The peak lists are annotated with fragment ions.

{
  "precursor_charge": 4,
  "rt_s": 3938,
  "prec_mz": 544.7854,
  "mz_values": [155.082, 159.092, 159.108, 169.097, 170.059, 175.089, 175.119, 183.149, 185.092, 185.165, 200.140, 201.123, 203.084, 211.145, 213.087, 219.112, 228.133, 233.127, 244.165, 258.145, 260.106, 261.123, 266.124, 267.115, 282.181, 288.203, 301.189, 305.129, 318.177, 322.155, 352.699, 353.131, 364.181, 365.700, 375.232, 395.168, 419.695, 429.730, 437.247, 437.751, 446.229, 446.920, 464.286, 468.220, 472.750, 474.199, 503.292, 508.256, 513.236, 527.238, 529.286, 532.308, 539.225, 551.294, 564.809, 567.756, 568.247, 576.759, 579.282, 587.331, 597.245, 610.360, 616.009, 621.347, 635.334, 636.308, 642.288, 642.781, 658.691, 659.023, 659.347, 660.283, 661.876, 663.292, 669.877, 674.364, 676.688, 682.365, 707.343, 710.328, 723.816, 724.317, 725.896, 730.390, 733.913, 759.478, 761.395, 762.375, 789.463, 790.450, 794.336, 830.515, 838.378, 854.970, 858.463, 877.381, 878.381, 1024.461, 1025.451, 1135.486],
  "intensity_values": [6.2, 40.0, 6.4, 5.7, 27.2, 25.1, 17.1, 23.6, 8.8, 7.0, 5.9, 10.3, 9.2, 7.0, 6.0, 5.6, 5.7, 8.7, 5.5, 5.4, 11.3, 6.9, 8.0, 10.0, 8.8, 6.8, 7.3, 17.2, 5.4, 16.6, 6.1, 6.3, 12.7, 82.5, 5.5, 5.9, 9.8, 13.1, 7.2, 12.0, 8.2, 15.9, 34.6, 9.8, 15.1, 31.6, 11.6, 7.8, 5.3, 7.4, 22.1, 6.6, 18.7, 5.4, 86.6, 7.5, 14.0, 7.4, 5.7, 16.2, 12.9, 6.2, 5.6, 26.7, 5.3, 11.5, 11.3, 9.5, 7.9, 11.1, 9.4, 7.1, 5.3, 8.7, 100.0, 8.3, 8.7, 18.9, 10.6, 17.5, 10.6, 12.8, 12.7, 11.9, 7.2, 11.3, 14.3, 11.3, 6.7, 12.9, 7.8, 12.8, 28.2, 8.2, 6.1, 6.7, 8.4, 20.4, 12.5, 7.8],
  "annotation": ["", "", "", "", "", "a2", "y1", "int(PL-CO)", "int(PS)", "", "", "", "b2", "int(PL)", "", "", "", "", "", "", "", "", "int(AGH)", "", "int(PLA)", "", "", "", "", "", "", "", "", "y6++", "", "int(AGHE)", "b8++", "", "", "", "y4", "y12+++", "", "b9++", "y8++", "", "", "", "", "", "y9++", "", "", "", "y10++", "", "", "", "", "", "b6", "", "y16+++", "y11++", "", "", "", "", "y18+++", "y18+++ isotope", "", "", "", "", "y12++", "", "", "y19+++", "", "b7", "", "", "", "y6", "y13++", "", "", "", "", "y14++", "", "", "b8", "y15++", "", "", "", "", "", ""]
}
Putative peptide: MAAGHELQPLAIVDQRPSSR - very high, 99%
Modified residues: none; Molecular formula: C92H154N30O29S; Calculated monoisotopic mass: 2175.1219 Da; Intensity explained: 46%; Backbone bonds with an ion: 14 of 19; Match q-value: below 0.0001; From protein: Gap junction protein (Gja1, Q80Z93); Protein positions: 347-366; Species: Cricetulus griseus

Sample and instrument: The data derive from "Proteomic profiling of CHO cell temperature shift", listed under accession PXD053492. The sample was taken from Cricetulus griseus. Conditions of this sample: strain: CHO-K1 (monoclonal antibody producing); material: cells; medium: SFM-II; treatment: temperature shift to 31 °C. Enzymatic digestion was performed using trypsin. Acquired on Orbitrap Eclipse with HCD.